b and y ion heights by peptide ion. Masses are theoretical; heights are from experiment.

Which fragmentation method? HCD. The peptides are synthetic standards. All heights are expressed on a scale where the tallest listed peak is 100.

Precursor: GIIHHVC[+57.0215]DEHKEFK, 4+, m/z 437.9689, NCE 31
	'147.113','20' y(1)
	'171.113','16' b(2)
	'294.181','39' y(2)
	'344.692','17' y(5)(2+)
	'409.211','13' b(7)(2+)
	'421.256','2' b(4)
	'423.224','12' y(3)
	'443.540','12' y(10)(3+)
	'466.724','8' b(8)(2+)
	'489.226','88' y(11)(3+)
	'526.921','47' y(12)(3+)
	'546.743','17' y(8)(2+)
	'551.319','17' y(4)
	'558.315','6' b(5)
	'596.277','22' y(9)(2+)
	'657.383','2' b(6)
	'664.806','100' y(10)(2+)
	'688.378','8' y(5)
	'733.336','10' y(11)(2+)
	'817.414','5' b(7)
	'932.441','5' b(8)
	'1092.478','15' y(8)
	'1191.546','5' y(9)

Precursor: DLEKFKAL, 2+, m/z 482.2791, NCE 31
	'132.102','100' y(1)
	'203.139','55' y(2)
	'229.118','61' b(2)
	'331.234','37' y(3)
	'416.732','35' b(7)(2+)
	'424.766','19' y(7)(2+)
	'478.302','38' y(4)
	'606.397','42' y(5)
	'633.324','42' b(5)
	'735.440','72' y(6)
	'832.456','18' b(7)

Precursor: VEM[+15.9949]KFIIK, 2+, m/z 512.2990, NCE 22
	'147.113','57' y(1)
	'229.118','46' b(2)
	'260.197','22' y(2)
	'373.281','5' y(3)
	'376.154','5' b(3)
	'398.243','100' y(6)(2+)
	'439.246','5' b(7)(2+)
	'462.765','60' y(7)(2+)
	'504.249','4' b(4)
	'520.349','16' y(4)
	'648.444','14' y(5)
	'651.317','10' b(5)
	'764.401','42' b(6)
	'795.480','69' y(6)
	'877.485','68' b(7)
	'924.522','22' y(7)

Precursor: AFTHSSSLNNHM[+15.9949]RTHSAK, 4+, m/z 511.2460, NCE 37
	'147.113','75' y(1)
	'218.150','30' y(2)
	'219.113','75' b(2)
	'305.182','69' y(3)
	'320.160','7' b(3)
	'328.500','8' y(8)(3+)
	'423.716','20' y(7)(2+)
	'442.241','20' y(4)
	'457.219','23' b(4)
	'473.225','8' b(9)(2+)
	'492.246','61' y(8)(2+)
	'500.244','23' y(13)(3+)
	'529.255','10' y(14)(3+)
	'543.289','8' y(5)
	'544.251','28' b(5)
	'549.267','48' y(9)(2+)
	'574.941','41' y(15)(3+)
	'598.776','8' b(11)(2+)
	'606.289','54' y(10)(2+)
	'608.624','25' y(16)(3+)
	'662.831','28' y(11)(2+)
	'699.390','26' y(6)
	'706.347','31' y(12)(2+)
	'718.315','41' b(7)
	'749.863','21' y(13)(2+)
	'793.379','100' y(14)(2+)
	'861.908','8' y(15)(2+)

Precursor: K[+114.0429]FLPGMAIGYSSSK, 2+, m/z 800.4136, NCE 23
	'147.113','3' y(1)
	'390.214','15' b(2)
	'408.209','4' y(4)
	'503.298','69' b(3)
	'605.810','3' y(12)(2+)
	'628.294','7' y(6)
	'741.378','4' y(7)
	'788.412','2' b(6)
	'812.415','4' y(8)
	'859.449','4' b(7)
	'972.534','4' b(8)
	'1000.477','3' y(10)
	'1097.530','100' y(11)
	'1192.618','3' b(10)
	'1210.614','30' y(12)
	'1357.682','3' y(13)

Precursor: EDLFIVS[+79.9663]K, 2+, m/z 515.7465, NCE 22
	'147.113','12' y(1)
	'245.077','38' b(2)
	'314.111','36' y(2)
	'358.161','16' b(3)
	'393.712','9' y(6)(2+)
	'413.180','47' y(3)
	'505.229','12' b(4)
	'526.264','100' y(4)
	'673.332','67' y(5)
	'786.416','34' y(6)

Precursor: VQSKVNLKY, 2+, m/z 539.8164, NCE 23
	'182.081','43' y(1)
	'228.134','57' b(2)
	'310.176','14' y(2)
	'449.279','71' b(8)(2+)
	'490.282','29' y(8)(2+)
	'537.303','7' y(4)
	'542.330','14' b(5)
	'769.457','43' b(7)
	'851.499','100' y(7)

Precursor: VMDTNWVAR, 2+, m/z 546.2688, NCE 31
	'175.119','7' y(1)
	'231.116','11' b(2)
	'246.156','8' y(2)
	'345.224','8' y(3)
	'346.143','4' b(3)
	'447.191','1' b(4)
	'496.735','1' y(8)(2+)
	'531.304','10' y(4)
	'645.347','12' y(5)
	'746.394','27' y(6)
	'861.421','100' y(7)
	'992.462','30' y(8)